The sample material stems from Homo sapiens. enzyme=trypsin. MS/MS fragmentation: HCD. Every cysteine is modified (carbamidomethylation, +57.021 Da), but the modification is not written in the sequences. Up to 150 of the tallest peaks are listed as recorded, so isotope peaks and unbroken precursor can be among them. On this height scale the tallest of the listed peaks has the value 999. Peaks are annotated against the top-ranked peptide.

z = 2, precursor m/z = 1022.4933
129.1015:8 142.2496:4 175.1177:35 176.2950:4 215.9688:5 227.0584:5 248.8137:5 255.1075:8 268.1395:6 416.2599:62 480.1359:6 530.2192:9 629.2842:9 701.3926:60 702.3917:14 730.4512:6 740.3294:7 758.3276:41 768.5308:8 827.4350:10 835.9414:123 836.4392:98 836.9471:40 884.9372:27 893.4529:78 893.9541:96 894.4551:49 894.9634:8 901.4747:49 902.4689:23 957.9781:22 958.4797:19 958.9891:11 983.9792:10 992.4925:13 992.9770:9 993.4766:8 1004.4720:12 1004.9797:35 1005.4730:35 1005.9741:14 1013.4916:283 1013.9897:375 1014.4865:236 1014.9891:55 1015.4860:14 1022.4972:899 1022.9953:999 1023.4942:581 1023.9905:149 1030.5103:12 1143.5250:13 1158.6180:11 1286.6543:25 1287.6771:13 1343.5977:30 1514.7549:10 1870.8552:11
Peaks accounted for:
precursor 2+ 13C: 1022.9953
precursor 2+: 1022.4972
precursor 2+ 13C2: 1023.4942
precursor-H2O 2+ 13C: 1013.9897
precursor-H2O 2+: 1013.4916
precursor-H2O 2+ 13C2: 1014.4865
precursor 2+ 13C3: 1023.9905
y14 2+: 835.9414
y14 2+ 13C: 836.4392
y15 2+ 13C: 893.9541
y15 2+: 893.4529
y3: 416.2599
y6: 701.3926
precursor-H2O 2+ 13C3: 1014.9891
y8: 901.4747
y15 2+ 13C2: 894.4551
b6: 758.3276
y14 2+ 13C2: 836.9471
y1: 175.1177
b11: 1343.5977
y15-NH3 2+: 884.9372
y11: 1286.6543
y16 2+: 957.9781
y16 2+ 13C: 958.4797
y6 13C: 702.3917
b9: 1143.5250
y9: 1030.5103
y10: 1158.6180
y16 2+ 13C2: 958.9891
y13: 1514.7549
y14-NH3 2+: 827.4350
b4: 530.2192
b5: 629.2842
y15 2+ 13C3: 894.9634
b6-H2O: 740.3294
Proposed sequence: EEDRVEQKEAEVGELQR - 99%
PTMs: none; Monoisotopic mass: 2042.9869 Da; Share of listed intensity explained: 95%; Cleavages seen: 12 of 16; From protein: Tuftelin (TUFT1, Q9NNX1); Species: Homo sapiens; Measured neutral mass: 2042.972 Da; Stretches of unproven order: A10-E11, V12-E14, L15-Q16